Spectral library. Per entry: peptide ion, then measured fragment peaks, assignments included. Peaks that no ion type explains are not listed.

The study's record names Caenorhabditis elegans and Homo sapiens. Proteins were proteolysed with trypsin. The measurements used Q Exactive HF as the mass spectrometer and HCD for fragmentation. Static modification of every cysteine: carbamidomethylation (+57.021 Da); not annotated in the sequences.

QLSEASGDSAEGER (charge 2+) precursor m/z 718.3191
102.056 | 296 <E immonium>
175.119 | 664 <y1>
199.071 | 442 <int. SE-H2O>
201.123 | 253 <int. LS>
214.155 | 937 <a2>
217.082 | 526 <int. SE>
224.139 | 314 <b2-H2O>
225.123 | 266 <b2-NH3>
242.150 | 383 <b2>
312.156 | 667 <b3-NH3>
330.166 | 698 <int. LSE>
361.183 | 305 <y3>
648.295 | 514 <y6>
709.316 | 601 <prec-H2O(2+)>
820.346 | 419 <y8>
907.376 | 797 <y9>
978.410 | 592 <y10>
1107.461 | 233 <y11>
1194.483 | 1000 <y12>
Assignment confidence: 99%

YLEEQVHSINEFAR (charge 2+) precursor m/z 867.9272
120.081 | 138 <F immonium>
136.076 | 588 <Y immonium>
173.128 | 111 <int. SI-CO>
175.120 | 463 <y1>
201.123 | 127 <int. SI>
241.081 | 134 <int. EE-H2O>
243.134 | 138 <int. LE>
244.093 | 111 <int. NE>
249.160 | 452 <a2>
258.109 | 166 <int. EQ>
259.092 | 108 <int. EE>
277.154 | 323 <b2>
387.150 | 136 <int. EEQ>
406.197 | 204 <b3>
487.243 | 146 <y8(2+)>
636.312 | 159 <y5>
663.301 | 126 <b5>
665.327 | 186 <y11(2+)>
729.850 | 185 <y12(2+)>
749.391 | 153 <y6>
836.429 | 591 <y7>
858.915 | 130 <prec-H2O(2+)>
859.413 | 152 <prec-NH3(2+)>
973.487 | 1000 <y8>
1072.548 | 339 <y9>
1200.604 | 157 <y10>
1329.643 | 140 <y11>
1458.687 | 186 <y12>
Assignment confidence: 99%

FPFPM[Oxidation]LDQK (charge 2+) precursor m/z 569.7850
84.045 | 82 <Q-NH3 immonium>
84.081 | 172 <K-NH3 immonium>
86.097 | 426 <L/I immonium>
101.072 | 93 <Q immonium>
120.081 | 1000 <F immonium>
129.103 | 332 <y1-H2O>
130.087 | 137 <y1-NH3>
147.113 | 318 <y1>
217.134 | 796 <a2>
245.096 | 101 <int. PM[Oxidation]>
245.129 | 545 <b2>
257.161 | 156 <y2-H2O>
258.145 | 281 <y2-NH3>
275.171 | 201 <y2>
473.206 | 248 <int. PM[Oxidation]LD>
496.250 | 73 <y8(2+)>
683.374 | 360 <y6-CH4SO>
747.372 | 392 <y6>
830.440 | 114 <y7-CH4SO>
894.440 | 91 <y7>
Assignment confidence: 99%